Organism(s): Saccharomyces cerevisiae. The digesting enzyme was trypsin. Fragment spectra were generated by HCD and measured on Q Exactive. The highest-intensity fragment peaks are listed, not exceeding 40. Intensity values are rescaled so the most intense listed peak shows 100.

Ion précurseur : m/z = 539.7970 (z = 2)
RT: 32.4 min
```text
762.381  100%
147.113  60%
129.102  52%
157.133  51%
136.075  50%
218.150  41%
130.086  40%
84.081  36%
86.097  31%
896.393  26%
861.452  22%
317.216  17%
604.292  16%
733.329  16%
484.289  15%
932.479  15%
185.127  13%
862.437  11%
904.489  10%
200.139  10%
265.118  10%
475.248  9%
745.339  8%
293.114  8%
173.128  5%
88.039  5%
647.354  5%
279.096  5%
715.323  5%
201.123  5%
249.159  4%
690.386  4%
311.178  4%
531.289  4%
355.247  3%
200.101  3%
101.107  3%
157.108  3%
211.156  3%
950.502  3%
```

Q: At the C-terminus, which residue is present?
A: K (lysine).

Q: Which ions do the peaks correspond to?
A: 147.113 [y1 +K], 218.150 [y2 +A], 317.216 [y3 +V], 355.247 [b3 +RVV], 484.289 [b4 +E], 647.354 [b5 +Y], 762.381 [b6 +D], 861.452 [b7 +V], 932.479 [b8 +A], 129.102 [y1-H2O], 130.086 [y1-NH3], 200.139 [y2-H2O], 201.123 [y2-NH3], 904.489 [y8-H2O], 531.289 [precursor-NH3^2], 265.118 [internal EY-CO], 279.096 [internal YD], 293.114 [internal EY], 84.081 [immonium K-NH3], 88.039 [immonium D], 101.107 [immonium K], 136.075 [immonium Y]

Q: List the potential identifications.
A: RVVEYDVAK [very strong]

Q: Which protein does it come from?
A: GTP-binding protein YPT1 (YPT1, P01123), residues 129 to 137.

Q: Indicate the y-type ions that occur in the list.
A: y1, y2 and y3.